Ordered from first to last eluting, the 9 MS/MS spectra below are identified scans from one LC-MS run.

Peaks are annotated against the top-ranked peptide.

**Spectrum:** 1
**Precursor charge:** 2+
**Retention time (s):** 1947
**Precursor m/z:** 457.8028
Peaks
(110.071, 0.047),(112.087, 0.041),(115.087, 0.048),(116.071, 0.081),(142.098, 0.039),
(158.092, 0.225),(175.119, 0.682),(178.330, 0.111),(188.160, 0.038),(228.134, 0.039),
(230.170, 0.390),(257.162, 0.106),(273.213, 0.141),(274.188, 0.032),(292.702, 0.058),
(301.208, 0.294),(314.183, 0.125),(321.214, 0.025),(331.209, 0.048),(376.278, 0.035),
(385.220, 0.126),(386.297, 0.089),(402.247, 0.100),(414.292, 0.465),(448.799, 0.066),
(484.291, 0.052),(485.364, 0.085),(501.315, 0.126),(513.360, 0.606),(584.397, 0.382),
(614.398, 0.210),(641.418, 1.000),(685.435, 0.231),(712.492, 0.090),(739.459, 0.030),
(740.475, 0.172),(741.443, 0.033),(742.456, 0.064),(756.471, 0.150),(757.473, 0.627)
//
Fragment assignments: 175.119 (y1), 274.188 (y2), 331.209 (y3), 402.247 (y4), 501.315 (y5), 614.398 (y6), 301.208 (b1), 414.292 (b2), 513.360 (b3), 584.397 (b4), 641.418 (b5), 158.092 (y1-NH3), 257.162 (y2-NH3), 314.183 (y3-NH3), 385.220 (y4-NH3), 484.291 (y5-NH3), 273.213 (a1), 386.297 (a2), 485.364 (a3), 448.799 (precursor-H2O^2+), 228.134 (internal VAG), 112.087 (immonium R-NH3), 230.170 (cleaved tag)
Peptide call: (tmt)-ALVAGVR
Confidence: 99%

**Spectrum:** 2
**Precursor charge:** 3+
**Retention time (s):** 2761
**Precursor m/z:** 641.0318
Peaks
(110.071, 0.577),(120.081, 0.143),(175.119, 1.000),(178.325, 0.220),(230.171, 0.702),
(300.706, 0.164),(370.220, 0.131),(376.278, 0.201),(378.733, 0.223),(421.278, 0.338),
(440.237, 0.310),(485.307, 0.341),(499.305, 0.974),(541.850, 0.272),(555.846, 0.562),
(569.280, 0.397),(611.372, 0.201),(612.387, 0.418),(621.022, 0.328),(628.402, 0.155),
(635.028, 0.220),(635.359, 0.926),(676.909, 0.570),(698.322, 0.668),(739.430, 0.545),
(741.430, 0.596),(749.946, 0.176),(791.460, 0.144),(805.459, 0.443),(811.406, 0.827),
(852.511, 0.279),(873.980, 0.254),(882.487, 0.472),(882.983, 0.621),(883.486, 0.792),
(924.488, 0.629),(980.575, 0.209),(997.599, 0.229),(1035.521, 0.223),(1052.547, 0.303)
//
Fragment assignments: 175.119 (y1), 440.237 (y3), 569.280 (y4), 698.322 (y5), 811.406 (y6), 924.488 (y7), 1052.547 (y8), 628.402 (b3), 378.733 (b4^2+), 997.599 (b6), 499.305 (b6^2+), 555.846 (b7^2+), 612.387 (b8^2+), 676.909 (b9^2+), 741.430 (b10^2+), 805.459 (b11^2+), 1035.521 (y8-NH3), 611.372 (b3-NH3), 739.430 (b4-NH3), 370.220 (b4-NH3^2+), 852.511 (b5-NH3), 980.575 (b6-NH3), 635.028 (precursor-H2O^3+), 635.359 (precursor-NH3^3+), 110.071 (immonium H), 230.171 (cleaved tag)
Peptide call: (tmt)-LREQLQLLEEQHR
Confidence: 99%

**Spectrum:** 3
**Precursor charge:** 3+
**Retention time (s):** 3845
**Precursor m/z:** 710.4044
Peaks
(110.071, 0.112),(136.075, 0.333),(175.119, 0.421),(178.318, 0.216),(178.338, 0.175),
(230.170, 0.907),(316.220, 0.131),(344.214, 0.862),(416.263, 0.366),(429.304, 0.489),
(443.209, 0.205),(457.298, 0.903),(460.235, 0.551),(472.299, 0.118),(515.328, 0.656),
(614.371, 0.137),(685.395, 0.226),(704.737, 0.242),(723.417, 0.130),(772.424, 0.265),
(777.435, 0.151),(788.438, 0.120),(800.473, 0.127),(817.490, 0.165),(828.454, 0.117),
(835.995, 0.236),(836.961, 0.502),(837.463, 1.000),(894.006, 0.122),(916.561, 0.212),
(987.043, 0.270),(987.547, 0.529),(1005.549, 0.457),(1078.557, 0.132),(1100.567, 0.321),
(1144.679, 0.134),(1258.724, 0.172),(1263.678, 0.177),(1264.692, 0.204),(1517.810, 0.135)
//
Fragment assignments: 175.119 (y1), 460.235 (y4), 817.490 (y5), 916.561 (y6), 515.328 (y7^2+), 1144.679 (y8), 1258.724 (y9), 788.438 (y12^2+), 836.961 (y13^2+), 344.214 (b1), 457.298 (b2), 685.395 (b4), 772.424 (b5), 1100.567 (b8), 443.209 (y4-NH3), 800.473 (y5-NH3), 828.454 (y13-NH3^2+), 316.220 (a1), 429.304 (a2), 704.737 (precursor-NH3^3+), 230.170 (cleaved tag), 837.463 (y13^2+ iso1)
Peptide call: (tmt)-NIPMSVNDIVK(tmt)PGMR
Confidence: 99%

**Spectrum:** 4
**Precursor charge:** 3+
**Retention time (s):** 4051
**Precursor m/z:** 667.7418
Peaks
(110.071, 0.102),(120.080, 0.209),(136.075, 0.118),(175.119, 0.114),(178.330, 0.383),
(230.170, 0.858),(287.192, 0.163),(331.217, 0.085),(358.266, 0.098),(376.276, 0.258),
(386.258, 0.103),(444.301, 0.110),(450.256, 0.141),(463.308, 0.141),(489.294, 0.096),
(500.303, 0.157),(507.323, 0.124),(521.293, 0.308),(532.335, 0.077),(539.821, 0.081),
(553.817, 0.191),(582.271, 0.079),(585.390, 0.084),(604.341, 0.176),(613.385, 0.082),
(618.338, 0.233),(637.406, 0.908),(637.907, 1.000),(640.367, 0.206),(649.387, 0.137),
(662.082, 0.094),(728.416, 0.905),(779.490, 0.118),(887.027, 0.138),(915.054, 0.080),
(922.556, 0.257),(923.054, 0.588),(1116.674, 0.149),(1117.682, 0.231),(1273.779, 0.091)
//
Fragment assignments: 376.276 (y1), 463.308 (y2), 649.387 (y3), 532.335 (y5^2+), 637.406 (y7^2+), 287.192 (b1), 386.258 (b2), 500.303 (b3), 613.385 (b4), 728.416 (b5), 358.266 (a2), 585.390 (a4), 230.170 (cleaved tag), 637.907 (y7^2+ iso1)
Peptide call: (tmt)-GVNLDPLGK(tmt)WSK(tmt)
Confidence: 99%

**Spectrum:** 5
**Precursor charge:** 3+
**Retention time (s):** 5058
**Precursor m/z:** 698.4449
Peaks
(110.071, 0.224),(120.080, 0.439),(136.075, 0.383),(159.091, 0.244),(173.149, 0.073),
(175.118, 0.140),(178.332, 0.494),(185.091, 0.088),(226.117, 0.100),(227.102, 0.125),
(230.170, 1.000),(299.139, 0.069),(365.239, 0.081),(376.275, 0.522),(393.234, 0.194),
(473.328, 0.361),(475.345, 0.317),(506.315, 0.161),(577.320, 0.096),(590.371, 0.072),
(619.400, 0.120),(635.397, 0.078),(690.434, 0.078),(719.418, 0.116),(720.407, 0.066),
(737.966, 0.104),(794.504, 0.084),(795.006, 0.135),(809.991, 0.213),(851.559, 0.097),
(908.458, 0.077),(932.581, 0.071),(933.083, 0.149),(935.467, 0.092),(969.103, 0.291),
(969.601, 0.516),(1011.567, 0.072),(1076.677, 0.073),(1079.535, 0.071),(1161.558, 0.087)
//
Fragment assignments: 376.275 (y1), 475.345 (y2), 590.371 (y3), 719.418 (y4), 1076.677 (y5), 737.966 (y9^2+), 794.504 (y10^2+), 393.234 (b1), 506.315 (b2), 619.400 (b3), 690.434 (b4), 809.991 (b10^2+), 365.239 (a1), 136.075 (immonium Y), 230.170 (cleaved tag), 795.006 (y10^2+ iso1)
Peptide call: (tmt)-YILATLLK(tmt)EDVK(tmt)
Confidence: 99%

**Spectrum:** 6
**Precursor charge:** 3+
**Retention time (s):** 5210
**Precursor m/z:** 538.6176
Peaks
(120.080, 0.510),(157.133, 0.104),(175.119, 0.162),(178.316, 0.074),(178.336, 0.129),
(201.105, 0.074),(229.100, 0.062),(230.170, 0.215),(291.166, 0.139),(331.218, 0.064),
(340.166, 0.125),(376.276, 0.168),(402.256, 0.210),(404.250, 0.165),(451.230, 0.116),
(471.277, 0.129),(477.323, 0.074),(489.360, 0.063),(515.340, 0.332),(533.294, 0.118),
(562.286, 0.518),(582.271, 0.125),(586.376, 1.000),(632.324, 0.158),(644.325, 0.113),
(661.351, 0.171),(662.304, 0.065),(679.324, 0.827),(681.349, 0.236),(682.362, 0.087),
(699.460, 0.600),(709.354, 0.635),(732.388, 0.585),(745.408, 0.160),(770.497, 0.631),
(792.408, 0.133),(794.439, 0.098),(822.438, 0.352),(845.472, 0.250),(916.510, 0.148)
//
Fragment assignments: 175.119 (y1), 451.230 (y3), 582.271 (y4), 679.324 (y5), 340.166 (y5^2+), 792.408 (y6), 331.218 (b1), 402.256 (b2), 562.286 (b3), 709.354 (b4), 822.438 (b5), 794.439 (a5), 120.080 (immonium F), 230.170 (cleaved tag)
Peptide call: (tmt)-TAC(cam)FLLPMFER
Confidence: 99%

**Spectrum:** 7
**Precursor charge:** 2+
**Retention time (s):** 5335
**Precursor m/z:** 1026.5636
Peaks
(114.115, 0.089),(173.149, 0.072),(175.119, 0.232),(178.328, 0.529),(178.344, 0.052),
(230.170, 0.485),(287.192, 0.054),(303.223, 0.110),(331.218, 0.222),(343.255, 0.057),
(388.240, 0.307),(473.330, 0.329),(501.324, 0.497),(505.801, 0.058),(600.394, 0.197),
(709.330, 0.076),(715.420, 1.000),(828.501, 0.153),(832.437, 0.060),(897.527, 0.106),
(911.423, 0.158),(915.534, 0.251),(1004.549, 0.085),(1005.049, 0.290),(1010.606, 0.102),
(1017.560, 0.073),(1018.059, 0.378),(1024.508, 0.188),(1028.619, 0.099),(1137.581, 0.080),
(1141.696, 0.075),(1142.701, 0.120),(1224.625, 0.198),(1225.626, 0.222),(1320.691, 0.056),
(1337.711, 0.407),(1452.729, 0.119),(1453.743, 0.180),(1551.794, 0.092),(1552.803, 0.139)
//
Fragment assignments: 175.119 (y1), 709.330 (y7), 911.423 (y9), 1024.508 (y10), 1224.625 (y12), 1337.711 (y13), 1452.729 (y14), 1551.794 (y15), 331.218 (b1), 388.240 (b2), 501.324 (b3), 600.394 (b4), 715.420 (b5), 828.501 (b6), 915.534 (b7), 1028.619 (b8), 1141.696 (b9), 1320.691 (y13-NH3), 897.527 (b7-H2O), 1010.606 (b8-H2O), 303.223 (a1), 473.330 (a3), 1017.560 (precursor-H2O^2+), 1018.059 (precursor-NH3^2+), 230.170 (cleaved tag), 1225.626 (y12 iso1), 1453.743 (y14 iso1), 1552.803 (y15 iso1)
Peptide call: (tmt)-TGIVDISILTTGMSATSR
Confidence: 99%

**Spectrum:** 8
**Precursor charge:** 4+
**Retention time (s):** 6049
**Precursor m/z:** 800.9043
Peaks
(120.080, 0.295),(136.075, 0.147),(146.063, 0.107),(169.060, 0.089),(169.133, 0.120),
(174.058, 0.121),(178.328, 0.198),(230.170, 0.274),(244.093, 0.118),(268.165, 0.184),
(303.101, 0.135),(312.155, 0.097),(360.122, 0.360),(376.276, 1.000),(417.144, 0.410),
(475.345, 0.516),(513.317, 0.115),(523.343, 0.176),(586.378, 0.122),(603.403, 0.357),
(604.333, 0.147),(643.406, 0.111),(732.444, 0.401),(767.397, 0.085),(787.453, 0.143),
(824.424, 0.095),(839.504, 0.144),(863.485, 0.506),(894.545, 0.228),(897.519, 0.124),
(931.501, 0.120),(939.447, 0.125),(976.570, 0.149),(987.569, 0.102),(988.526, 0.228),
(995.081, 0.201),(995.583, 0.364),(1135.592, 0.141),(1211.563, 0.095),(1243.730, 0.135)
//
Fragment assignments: 376.276 (y1), 475.345 (y2), 603.403 (y3), 732.444 (y4), 863.485 (y5), 976.570 (y6), 1243.730 (y9), 174.058 (b1), 303.101 (b2), 360.122 (b3), 417.144 (b4), 586.378 (y3-NH3), 146.063 (a1), 244.093 (internal EGG), 268.165 (internal PGL), 120.080 (immonium F), 230.170 (cleaved tag)
Peptide call: (ac)-MEGGFGSDFGGSGSGK(tmt)LDPGLIMEQVK(tmt)
Confidence: 90%

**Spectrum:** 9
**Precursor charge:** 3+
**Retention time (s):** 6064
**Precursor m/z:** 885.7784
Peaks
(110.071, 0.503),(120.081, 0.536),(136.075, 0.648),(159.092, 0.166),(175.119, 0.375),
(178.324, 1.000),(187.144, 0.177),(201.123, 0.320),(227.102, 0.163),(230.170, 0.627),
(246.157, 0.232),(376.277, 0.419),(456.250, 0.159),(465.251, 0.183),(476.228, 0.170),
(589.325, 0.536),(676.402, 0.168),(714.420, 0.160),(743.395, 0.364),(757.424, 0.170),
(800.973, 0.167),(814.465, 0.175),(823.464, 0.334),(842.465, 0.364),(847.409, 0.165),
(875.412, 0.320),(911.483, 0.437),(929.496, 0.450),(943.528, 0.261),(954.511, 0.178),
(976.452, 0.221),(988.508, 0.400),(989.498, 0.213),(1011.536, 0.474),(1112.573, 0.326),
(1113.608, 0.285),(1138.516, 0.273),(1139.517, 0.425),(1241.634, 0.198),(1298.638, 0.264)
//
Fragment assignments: 175.119 (y1), 676.402 (y6), 823.464 (y7), 954.511 (y8), 1011.536 (y9), 1112.573 (y10), 1241.634 (y11), 1298.638 (y12), 476.228 (b2), 589.325 (b3), 743.395 (b5), 842.465 (b6), 929.496 (b7), 1113.608 (b9), 911.483 (b7-H2O), 814.465 (a6), 201.123 (internal SI), 120.081 (immonium F), 230.170 (cleaved tag)
Peptide call: (tmt)-MDLPGVSIADEGETGMFSLSTIR
Confidence: 99%

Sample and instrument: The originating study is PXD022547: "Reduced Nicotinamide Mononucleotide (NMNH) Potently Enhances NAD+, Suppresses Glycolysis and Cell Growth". Sample source (organism): Homo sapiens. The study tests whether reduced nicotinamide mononucleotide (NMNH) raises NAD+ and NADH more strongly than NMN and how it affects glycolysis, the TCA cycle and cell growth. Proteomics of human cultured cells treated with NMNH or control used TMT sixplex labelling, so each run holds a mix of conditions, apparently split into HPLC fractions. Sample details: material: cultured cells. The peptides result from digestion with trypsin. Fragmentation by HCD; spectra measured on Orbitrap Fusion Lumos.